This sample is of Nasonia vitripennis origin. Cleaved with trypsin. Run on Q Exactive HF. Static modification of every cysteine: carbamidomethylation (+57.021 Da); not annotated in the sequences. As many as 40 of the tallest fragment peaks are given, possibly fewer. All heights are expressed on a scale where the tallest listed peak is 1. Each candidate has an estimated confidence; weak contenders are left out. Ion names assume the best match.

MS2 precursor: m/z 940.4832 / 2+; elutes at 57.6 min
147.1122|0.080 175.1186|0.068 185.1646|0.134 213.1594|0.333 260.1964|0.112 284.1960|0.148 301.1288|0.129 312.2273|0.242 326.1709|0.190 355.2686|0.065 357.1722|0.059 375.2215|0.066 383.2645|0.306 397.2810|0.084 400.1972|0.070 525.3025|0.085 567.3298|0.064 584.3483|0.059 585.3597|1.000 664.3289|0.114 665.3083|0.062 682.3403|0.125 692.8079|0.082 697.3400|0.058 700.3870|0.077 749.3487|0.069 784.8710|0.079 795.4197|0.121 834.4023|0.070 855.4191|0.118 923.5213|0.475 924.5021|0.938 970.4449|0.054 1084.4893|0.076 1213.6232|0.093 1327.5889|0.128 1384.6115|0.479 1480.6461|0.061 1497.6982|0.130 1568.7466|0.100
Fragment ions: [(147.1122, "y1"), (525.3025, "y4"), (855.4191, "y8"), (970.4449, "y9"), (1084.4893, "y10"), (1327.5889, "y12"), (1384.6115, "y13"), (692.8079, "y13++"), (1497.6982, "y14"), (749.3487, "y14++"), (784.8710, "y15++"), (834.4023, "y16++"), (213.1594, "b2"), (312.2273, "b3"), (383.2645, "b4"), (185.1646, "a2"), (355.2686, "a4"), (284.1960, "int LVA"), (301.1288, "int GGW"), (397.2810, "int LVAI")]
ID: VLVAIGGWNDSAGDKYSK 99%
Elemental formula: C84H130N22O27
Bonds covered: 10 of 17
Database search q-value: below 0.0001
Taxon: Nasonia vitripennis